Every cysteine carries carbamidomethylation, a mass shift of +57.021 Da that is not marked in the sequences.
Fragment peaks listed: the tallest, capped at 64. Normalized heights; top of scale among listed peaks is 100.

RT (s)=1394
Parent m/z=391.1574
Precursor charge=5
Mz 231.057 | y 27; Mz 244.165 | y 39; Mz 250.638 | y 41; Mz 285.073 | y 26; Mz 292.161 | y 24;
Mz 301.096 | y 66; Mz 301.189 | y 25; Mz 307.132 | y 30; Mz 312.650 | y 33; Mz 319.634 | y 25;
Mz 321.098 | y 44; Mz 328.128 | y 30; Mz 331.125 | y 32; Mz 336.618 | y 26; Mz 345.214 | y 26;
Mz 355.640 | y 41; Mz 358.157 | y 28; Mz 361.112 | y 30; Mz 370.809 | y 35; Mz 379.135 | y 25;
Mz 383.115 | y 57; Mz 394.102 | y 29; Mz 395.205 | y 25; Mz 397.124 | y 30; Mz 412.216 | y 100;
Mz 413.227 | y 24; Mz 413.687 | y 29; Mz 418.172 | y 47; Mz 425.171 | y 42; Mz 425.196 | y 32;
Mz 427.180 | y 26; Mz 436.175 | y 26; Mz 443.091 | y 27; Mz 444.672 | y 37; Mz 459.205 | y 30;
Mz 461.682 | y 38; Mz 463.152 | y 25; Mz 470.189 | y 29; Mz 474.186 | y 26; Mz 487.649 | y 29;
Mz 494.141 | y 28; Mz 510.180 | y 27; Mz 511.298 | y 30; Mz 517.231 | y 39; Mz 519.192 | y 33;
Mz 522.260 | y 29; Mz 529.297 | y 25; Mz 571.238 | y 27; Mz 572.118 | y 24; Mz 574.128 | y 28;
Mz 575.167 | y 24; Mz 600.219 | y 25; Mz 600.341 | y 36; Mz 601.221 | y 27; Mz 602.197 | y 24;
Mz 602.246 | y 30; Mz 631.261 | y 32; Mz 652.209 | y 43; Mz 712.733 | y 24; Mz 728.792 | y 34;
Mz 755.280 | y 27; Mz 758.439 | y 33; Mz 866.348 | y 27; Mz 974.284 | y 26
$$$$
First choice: CCAADDKEACFAVEGPK with an aluminium ion in place of three protons (+23.958 Da) (unlocalised)
Chance of being right: 40%
Not ruled out: another sequence or form (prob. 60%)
Neutral mass: 1950.751 Da
Peak labels: {"y4-H2O": 412.216, "y2": 244.165, "y6": 600.341, "b8++": 487.649, "b8": 974.284, "y3": 301.189, "b4": 463.152, "y5": 529.297, "y6-NH3++": 292.161}

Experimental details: Species listed for the study: Homo sapiens and Sus scrofa domesticus. Recorded for this sample: material: bioengineered gastric mucus (organoid air-liquid interface monolayer); strain: gastric organoid. Enzyme: trypsin. The instrument in this experiment was Bruker Daltonics timsTOF series.